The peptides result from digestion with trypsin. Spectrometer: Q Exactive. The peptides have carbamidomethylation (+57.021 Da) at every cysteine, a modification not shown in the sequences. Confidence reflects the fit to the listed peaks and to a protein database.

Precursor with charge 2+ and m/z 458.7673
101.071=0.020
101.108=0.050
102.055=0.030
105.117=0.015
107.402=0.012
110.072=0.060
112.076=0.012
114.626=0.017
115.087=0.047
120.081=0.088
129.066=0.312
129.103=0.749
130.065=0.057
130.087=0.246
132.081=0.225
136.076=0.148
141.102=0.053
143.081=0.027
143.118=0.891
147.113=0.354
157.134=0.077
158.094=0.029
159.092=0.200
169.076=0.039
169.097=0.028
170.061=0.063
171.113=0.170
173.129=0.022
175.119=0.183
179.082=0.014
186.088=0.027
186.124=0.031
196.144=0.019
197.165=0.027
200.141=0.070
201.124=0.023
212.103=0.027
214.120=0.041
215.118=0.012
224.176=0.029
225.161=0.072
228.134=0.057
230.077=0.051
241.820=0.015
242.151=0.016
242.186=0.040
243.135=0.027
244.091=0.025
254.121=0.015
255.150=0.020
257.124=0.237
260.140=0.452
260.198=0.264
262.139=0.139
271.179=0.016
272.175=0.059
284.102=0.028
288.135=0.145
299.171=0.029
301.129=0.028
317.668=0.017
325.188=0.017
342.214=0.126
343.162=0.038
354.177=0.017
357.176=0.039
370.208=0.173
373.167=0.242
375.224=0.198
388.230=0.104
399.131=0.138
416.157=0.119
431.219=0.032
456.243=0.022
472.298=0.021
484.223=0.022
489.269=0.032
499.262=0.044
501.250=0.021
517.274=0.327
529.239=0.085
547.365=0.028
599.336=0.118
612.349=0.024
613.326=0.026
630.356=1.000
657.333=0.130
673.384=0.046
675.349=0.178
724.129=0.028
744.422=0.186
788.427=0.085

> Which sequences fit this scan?
KLWNDLK 99%

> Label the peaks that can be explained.
m/z 129.103: y1-H2O
m/z 147.113: y1
m/z 260.198: y2
m/z 130.087: y1-NH3
m/z 159.092: immonium W
m/z 375.224: y3
m/z 675.349: y5
m/z 657.333: b5
m/z 788.427: y6
m/z 225.161: b2-NH3
m/z 101.108: a1
m/z 242.186: b2
m/z 489.269: y4
m/z 224.176: b2-H2O

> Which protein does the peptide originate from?
Oxidoreductase (gltA, S5ZM04, Treponema pedis), residues 25 to 31.

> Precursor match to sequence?
Taking 458.7662 as the calculated m/z, the error equals +2.4 ppm.

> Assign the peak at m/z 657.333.
That's b5 at m/z 657.333, in other words the first 5 residues (KLWND), charge 1+.

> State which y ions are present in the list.
y1, y2, y3, y4, y5 and y6.